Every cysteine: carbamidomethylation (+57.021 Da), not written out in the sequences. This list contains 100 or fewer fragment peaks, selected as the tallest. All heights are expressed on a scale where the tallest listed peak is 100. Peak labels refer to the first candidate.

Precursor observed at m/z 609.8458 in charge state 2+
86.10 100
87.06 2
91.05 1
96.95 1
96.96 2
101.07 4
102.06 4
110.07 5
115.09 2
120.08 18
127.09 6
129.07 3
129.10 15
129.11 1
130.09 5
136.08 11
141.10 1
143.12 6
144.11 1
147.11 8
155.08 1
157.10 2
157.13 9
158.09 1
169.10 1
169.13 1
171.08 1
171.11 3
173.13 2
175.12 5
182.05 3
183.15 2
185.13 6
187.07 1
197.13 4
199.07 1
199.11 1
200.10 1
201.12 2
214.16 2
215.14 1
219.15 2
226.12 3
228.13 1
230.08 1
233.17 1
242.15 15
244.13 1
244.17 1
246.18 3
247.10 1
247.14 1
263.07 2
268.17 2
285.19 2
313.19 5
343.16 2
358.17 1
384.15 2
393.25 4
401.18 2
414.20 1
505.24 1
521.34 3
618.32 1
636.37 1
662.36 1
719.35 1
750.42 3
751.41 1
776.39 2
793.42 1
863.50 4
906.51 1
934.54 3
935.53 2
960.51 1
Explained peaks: no assignments
Ranked matches: unassigned
Measured neutral mass: 1217.677 Da

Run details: The digestion used trypsin. MS2 fragmentation method: HCD.